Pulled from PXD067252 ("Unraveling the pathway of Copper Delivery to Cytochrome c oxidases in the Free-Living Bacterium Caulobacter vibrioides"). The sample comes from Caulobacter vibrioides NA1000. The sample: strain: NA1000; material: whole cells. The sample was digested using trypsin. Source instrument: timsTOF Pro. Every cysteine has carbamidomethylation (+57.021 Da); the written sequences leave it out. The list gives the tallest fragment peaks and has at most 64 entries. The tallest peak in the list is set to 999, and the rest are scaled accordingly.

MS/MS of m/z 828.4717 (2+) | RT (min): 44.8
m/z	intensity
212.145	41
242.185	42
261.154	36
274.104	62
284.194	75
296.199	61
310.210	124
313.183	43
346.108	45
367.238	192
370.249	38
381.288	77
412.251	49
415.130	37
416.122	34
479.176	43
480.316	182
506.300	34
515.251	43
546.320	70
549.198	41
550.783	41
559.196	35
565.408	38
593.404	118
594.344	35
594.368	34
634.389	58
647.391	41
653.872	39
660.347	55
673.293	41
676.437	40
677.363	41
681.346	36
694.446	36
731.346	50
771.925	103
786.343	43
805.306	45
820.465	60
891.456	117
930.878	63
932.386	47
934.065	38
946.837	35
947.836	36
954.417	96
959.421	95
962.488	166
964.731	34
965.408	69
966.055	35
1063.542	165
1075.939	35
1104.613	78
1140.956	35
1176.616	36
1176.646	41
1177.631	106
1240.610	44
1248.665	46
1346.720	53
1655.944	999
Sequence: LPVVALTADVMSAQIK (99%)
Calculated mass: 1654.9328 Da; Precursor error: -2.4 ppm; Matched intensity: 30%; From protein: histidine kinase (CCNA_03171, A0A0H3CCG2); Residues: 792-807; Organism: Caulobacter vibrioides; Residues whose order the peaks leave open: P2-V3, V4-A5, D9-V10, S12-K16
Annotated peaks: y(2)-H2O = 242.19; int. VAL = 284.19; b(3) = 310.21; int. AQI = 313.18; b(5) = 480.32; y(5) = 546.32; b(6) = 593.40; y(6)-NH3 = 660.35; b(7)-H2O = 676.44; y(6) = 677.36; b(7) = 694.45; y(15)++ = 771.93; y(8) = 891.46; y(9) = 962.49; y(10) = 1063.54; y(11) = 1176.62; y(13) = 1346.72